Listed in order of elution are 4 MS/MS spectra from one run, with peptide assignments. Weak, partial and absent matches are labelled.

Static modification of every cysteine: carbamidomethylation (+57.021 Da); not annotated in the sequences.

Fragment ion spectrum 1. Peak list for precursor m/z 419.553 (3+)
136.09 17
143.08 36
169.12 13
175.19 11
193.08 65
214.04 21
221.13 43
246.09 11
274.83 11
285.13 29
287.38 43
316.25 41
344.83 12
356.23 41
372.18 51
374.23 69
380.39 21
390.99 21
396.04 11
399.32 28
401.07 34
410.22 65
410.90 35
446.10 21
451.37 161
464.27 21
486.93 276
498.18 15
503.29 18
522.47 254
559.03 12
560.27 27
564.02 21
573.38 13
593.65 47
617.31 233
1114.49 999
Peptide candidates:
1. AAAAAAAADGAGGRR - 99%
Explained intensity: 67%
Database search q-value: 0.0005
Observed mass: 1255.637 Da
Matched peaks:
136.09 17 none
143.08 36 b2+
169.12 13 none
175.19 11 none
193.08 65 none
214.04 21 b3+
221.13 43 none
246.09 11 none
274.83 11 none
285.13 29 none
287.38 43 y6++
316.25 41 none
344.83 12 none
356.23 41 b5+
372.18 51 none
374.23 69 none
380.39 21 y8++
390.99 21 none
396.04 11 none
399.32 28 none
401.07 34 none
410.22 65 none
410.90 35 none
446.10 21 none
451.37 161 y10++
464.27 21 none
486.93 276 y11++
498.18 15 none
503.29 18 none
522.47 254 y12++
559.03 12 none
560.27 27 none
564.02 21 none
573.38 13 none
593.65 47 y14++
617.31 233 none
1114.49 999 y13+

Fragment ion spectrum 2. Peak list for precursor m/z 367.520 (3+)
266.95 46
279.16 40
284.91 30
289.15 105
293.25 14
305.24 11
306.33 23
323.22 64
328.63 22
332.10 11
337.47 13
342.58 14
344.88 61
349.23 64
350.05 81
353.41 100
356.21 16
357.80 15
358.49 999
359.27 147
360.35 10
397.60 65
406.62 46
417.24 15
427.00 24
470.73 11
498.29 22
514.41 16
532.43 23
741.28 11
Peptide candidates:
1. AAAAAAAADGAGGR - 90%
Explained intensity: 9%
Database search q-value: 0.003
Observed mass: 1099.538 Da
Matched peaks:
266.95 46 none
279.16 40 none
284.91 30 none
289.15 105 y3+
293.25 14 none
305.24 11 none
306.33 23 none
323.22 64 none
328.63 22 y8-H2O++
332.10 11 none
337.47 13 none
342.58 14 none
344.88 61 none
349.23 64 none
350.05 81 none
353.41 100 none
356.21 16 none
357.80 15 none
358.49 999 none
359.27 147 none
360.35 10 none
397.60 65 none
406.62 46 b11++
417.24 15 none
427.00 24 none
470.73 11 none
498.29 22 b7+
514.41 16 none
532.43 23 none
741.28 11 none

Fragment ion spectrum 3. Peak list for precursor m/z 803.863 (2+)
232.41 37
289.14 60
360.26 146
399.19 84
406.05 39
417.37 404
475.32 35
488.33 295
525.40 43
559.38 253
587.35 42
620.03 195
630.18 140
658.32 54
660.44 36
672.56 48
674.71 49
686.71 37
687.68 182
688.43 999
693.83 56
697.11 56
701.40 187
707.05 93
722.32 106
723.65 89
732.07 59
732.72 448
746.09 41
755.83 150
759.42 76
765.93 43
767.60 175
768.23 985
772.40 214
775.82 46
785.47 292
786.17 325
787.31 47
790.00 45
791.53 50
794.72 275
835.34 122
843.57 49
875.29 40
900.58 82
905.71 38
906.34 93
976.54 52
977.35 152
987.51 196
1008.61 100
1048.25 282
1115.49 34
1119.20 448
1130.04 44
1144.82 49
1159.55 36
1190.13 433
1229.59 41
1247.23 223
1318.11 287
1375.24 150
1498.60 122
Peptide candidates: no peptide assigned
Observed mass: 1605.711 Da

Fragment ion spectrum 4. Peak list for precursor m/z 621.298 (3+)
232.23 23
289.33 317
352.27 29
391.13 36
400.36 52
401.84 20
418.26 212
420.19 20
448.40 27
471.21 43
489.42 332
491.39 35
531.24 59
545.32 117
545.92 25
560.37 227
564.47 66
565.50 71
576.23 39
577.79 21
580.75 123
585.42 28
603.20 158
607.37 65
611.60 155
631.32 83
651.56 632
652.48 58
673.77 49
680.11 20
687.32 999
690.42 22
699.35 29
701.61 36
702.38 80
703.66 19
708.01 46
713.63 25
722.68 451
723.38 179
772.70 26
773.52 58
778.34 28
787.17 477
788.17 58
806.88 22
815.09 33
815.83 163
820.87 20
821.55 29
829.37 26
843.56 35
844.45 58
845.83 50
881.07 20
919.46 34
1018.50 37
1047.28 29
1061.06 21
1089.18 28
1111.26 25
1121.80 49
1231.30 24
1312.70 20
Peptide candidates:
1. GIGYGP(+15.99)GGGSGAAAAAAAAEGGR - 45%
Observed mass: 1860.872 Da
Matched peaks:
232.23 23 y2+
289.33 317 y3+
352.27 29 none
391.13 36 b4+
400.36 52 none
401.84 20 none
418.26 212 y4+
420.19 20 none
448.40 27 b5+
471.21 43 y5-H2O+
489.42 332 y5+
491.39 35 none
531.24 59 none
545.32 117 b14++
545.92 25 none
560.37 227 y6+
564.47 66 none
565.50 71 none
576.23 39 none
577.79 21 none
580.75 123 b15++
585.42 28 none
603.20 158 none
607.37 65 none
611.60 155 none
631.32 83 y7+
651.56 632 y17++
652.48 58 none
673.77 49 none
680.11 20 none
687.32 999 b18++
690.42 22 none
699.35 29 none
701.61 36 none
702.38 80 y8+
703.66 19 none
708.01 46 y18++
713.63 25 none
722.68 451 b19++
723.38 179 none
772.70 26 none
773.52 58 y9+
778.34 28 none
787.17 477 b20++
788.17 58 none
806.88 22 none
815.09 33 none
815.83 163 b21++
820.87 20 none
821.55 29 none
829.37 26 none
843.56 35 none
844.45 58 none
845.83 50 none
881.07 20 none
919.46 34 none
1018.50 37 b13+
1047.28 29 none
1061.06 21 none
1089.18 28 none
1111.26 25 none
1121.80 49 none
1231.30 24 none
1312.70 20 none

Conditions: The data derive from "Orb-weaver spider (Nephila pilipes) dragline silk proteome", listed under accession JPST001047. The sample under study is from Nephila pilipes. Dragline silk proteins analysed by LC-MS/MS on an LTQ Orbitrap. The sample: material: dragline silk. The protease used was trypsin. Analysis was carried out on LTQ Orbitrap. Fragment tolerance: 0.5 m/z.